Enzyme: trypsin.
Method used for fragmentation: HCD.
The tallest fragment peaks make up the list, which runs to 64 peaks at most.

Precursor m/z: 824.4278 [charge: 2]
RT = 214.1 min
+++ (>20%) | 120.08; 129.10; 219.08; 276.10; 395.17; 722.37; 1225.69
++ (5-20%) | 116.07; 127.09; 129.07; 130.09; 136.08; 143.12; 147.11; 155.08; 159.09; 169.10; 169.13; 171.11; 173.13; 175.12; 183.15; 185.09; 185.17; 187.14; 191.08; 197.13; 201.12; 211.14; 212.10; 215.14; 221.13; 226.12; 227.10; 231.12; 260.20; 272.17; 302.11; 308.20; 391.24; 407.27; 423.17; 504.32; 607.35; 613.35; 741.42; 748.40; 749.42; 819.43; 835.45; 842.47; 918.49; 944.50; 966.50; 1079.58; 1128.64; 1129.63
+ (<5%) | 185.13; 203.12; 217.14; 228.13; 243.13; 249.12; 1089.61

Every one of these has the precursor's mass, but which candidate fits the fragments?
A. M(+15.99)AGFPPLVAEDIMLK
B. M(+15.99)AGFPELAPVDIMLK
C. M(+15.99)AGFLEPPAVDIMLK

Candidate A, M(+15.99)AGFPPLVAEDIMLK. Ion types: b and y; matched: 13 for A, 10 for B and 9 for C.

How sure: 0.99
Matched peaks:
219.08 → b_2
1225.69 → y_11
276.10 → b_3
120.08 → F immonium
395.17 → a_4
129.10 → y_1-H2O
155.08 → b_2-CH4SO
147.11 → y_1
191.08 → a_2
1128.64 → y_10
613.35 → y_11++
183.15 → internal PL-CO
423.17 → b_4
212.10 → b_3-CH4SO
407.27 → internal PPLV
130.09 → y_1-NH3
211.14 → internal PL
819.43 → y_7
260.20 → y_2
504.32 → y_4
918.49 → y_8
171.11 → internal VA
391.24 → y_3
308.20 → internal PPL
748.40 → y_6
143.12 → internal VA-CO
129.07 → internal AG